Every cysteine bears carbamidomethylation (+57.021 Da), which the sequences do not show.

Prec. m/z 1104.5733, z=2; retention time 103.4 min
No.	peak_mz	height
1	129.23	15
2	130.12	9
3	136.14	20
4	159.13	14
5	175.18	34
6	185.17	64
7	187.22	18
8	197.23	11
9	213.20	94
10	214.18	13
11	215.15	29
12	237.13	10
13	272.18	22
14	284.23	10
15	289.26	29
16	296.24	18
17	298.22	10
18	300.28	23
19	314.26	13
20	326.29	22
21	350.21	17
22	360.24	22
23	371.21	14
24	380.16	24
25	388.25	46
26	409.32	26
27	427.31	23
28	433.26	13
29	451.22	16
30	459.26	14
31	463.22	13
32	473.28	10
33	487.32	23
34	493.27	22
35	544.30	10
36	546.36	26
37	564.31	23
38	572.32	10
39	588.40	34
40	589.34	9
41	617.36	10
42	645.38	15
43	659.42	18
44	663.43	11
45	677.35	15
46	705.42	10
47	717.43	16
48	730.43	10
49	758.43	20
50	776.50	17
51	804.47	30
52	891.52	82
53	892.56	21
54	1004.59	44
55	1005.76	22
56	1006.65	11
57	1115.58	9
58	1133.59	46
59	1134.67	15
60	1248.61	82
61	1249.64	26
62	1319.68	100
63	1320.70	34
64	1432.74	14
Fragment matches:
  175.18 y1+ +R
  289.26 y2+ +N
  388.25 y3+ +V
  487.32 y4+ +V
  588.40 y5+ +T
  717.43 y6+ +E
  804.47 y7+ +S
  891.52 y8+ +S
  1004.59 y9+ +I
  1133.59 y10+ +E
  1248.61 y11+ +D
  1319.68 y12+ +A
  1432.74 y13+ +L
  213.20 b2+ +LV
  326.29 b3+ +L
  427.31 b4+ +T
  705.42 b6+ +YD
  776.50 b7+ +A
  272.18 y2-NH3+
  371.21 y3-NH3+
  1115.58 y10-H2O+
  409.32 b4-H2O+
  572.32 b5-H2O+
  758.43 b7-H2O+
  185.17 a2+
  298.22 a3+
  677.35 a6+
  136.14 Imm-Y
  589.34 y5+ isotope
  892.56 y8+ isotope
  1005.76 y9+ isotope
  1134.67 y10+ isotope
  1249.64 y11+ isotope
  1320.70 y12+ isotope
Best candidate: LVLTYDALADEISSETVVNR
Certainty: 99%
Mods: none | Cleavages seen: 17 of 19 | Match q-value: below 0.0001 | Precursor neutral mass: 2207.132 Da | Residues whose order the peaks leave open: L1-V2, Y5-D6

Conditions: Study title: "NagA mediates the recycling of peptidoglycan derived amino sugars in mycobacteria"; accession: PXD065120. The sample originates from Mycolicibacterium smegmatis. The sample: material: whole cells; medium: Middlebrook 7H9; time: mid-exponential phase (OD600 0.8); genotype: wild type. The peptides result from digestion with trypsin. Source instrument: Orbitrap Fusion. The fragment scans are low resolution (about ±0.5 m/z).